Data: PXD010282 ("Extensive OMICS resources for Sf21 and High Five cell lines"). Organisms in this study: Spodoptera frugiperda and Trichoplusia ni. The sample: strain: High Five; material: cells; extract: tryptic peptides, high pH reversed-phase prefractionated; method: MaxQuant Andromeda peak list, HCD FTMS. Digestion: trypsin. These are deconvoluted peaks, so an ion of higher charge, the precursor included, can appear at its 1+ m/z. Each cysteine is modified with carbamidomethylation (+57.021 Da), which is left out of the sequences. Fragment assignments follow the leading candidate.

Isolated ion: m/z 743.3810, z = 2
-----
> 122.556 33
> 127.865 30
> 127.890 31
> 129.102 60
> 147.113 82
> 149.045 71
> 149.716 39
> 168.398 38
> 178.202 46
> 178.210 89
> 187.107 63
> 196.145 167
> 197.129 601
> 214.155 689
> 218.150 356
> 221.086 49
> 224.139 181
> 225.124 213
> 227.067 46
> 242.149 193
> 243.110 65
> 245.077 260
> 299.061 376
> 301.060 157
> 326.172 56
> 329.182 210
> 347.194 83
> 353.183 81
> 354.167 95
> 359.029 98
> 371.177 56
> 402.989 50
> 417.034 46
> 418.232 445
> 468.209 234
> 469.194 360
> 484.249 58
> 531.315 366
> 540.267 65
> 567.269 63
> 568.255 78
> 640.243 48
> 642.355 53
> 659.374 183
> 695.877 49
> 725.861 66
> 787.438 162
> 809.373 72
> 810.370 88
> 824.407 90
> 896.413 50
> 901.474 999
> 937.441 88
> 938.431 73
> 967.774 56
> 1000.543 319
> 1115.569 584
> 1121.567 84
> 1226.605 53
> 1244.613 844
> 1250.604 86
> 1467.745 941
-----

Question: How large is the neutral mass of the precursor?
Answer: Take the m/z, subtract 1.00728, multiply what remains by 2, and you get 1484.747 Da.

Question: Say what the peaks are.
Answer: 147.113 [y1], 218.150 [y2], 347.194 [y3], 418.232 [y4], 531.315 [y5], 659.374 [y6], 787.438 [y7], 901.474 [y8], 1000.543 [y9], 1115.569 [y10], 1244.613 [y11], 242.149 [b2], 129.102 [y1-H2O], 329.182 [y3-H2O], 1226.605 [y11-H2O], 224.139 [b2-H2O], 225.124 [b2-NH3], 353.183 [b3-H2O], 354.167 [b3-NH3], 468.209 [b4-H2O], 469.194 [b4-NH3], 809.373 [b7-H2O], 810.370 [b7-NH3], 937.441 [b8-H2O], 938.431 [b8-NH3], 1121.567 [b10-H2O], 1250.604 [b11-H2O], 214.155 [a2], 227.067 [int ED-H2O], 243.110 [int NQ], 245.077 [int ED], 484.249 [int NQQL]

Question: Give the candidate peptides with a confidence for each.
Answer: QLEDVNQQLAEAK
Conf.: high, 99%

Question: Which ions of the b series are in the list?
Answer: b2.

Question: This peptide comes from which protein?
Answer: Transport and Golgi organization protein 1 isoform X1 (LOC113497733, A0A7E5VY16, Trichoplusia ni), residues 820 to 832.

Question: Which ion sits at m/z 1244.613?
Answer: Ion y11 is the peak at m/z 1244.613: the last 11 residues (EDVNQQLAEAK), charge 1+.